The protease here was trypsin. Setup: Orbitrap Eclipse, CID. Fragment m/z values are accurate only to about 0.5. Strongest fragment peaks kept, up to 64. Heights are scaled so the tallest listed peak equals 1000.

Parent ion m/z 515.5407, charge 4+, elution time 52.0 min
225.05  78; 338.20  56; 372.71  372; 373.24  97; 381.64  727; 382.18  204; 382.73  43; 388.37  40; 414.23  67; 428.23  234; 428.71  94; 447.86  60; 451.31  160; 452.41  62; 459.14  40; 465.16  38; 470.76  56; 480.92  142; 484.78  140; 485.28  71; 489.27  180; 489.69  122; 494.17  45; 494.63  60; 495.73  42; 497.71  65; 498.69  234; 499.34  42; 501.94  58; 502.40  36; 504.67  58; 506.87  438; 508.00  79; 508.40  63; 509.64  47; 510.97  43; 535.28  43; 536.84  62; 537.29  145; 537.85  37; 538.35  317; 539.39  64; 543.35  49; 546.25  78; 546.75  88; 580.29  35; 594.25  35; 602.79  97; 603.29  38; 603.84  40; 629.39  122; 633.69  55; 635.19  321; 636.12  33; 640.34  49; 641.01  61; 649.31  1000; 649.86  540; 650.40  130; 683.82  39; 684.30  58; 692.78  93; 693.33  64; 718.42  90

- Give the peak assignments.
  - y4++, 381.64
- b5++, 428.23
- y1, 451.31
- y1 iso1, 452.41
- b6++, 484.78
- b12+++ or y7-H2O++, 537.29
- y2, 538.35
- y2 iso1, 539.39
- y7++ or y12-H2O+++, 546.75
- y8++, 602.79
- b9++, 649.31
- b10++, 692.78
- b4, 718.42

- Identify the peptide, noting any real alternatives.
  [+304.2071]-VGQEHLTLDSHSK[+304.2071]
Confidence: very strong

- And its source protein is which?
  D-inositol 3-phosphate glycosyltransferase (KY5_1645c, A0A291Q597), residues 134 to 146.

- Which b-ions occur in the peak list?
  b4, b5, b6, b9 and b10.